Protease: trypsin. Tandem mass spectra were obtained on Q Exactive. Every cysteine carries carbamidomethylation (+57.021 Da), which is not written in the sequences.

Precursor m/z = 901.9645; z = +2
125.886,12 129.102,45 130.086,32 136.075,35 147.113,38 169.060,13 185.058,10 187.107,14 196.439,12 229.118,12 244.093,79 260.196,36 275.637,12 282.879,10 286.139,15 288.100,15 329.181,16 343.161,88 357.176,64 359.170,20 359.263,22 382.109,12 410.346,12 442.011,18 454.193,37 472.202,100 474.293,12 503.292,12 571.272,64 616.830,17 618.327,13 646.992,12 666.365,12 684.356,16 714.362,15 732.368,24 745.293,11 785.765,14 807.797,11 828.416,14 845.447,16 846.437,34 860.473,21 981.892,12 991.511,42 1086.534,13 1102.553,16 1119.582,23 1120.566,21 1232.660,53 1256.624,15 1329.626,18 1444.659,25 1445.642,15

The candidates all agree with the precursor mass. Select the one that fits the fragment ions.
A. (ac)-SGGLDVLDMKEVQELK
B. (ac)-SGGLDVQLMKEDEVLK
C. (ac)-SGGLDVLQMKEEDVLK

Choose C, (ac)-SGGLDVLQMKEEDVLK.

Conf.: 99%
Peak annotations: y1 (147.113), y2 (260.196), y3 (359.263), y4 (474.293), y7 (860.473), y8 (991.511), y10 (1232.660), y10^2 (616.830), y11^2 (666.365), b3 (244.093), b4 (357.176), b5 (472.202), b6 (571.272), b7 (684.356), b12 (1329.626), b13 (1444.659), y1-H2O (129.102), y1-NH3 (130.086), y6-H2O (714.362), y9-NH3 (1102.553), b2-H2O (169.060), b5-H2O (454.193), a4 (329.181), internal-LD (229.118), internal-GLD (286.139), internal-GGLD (343.161)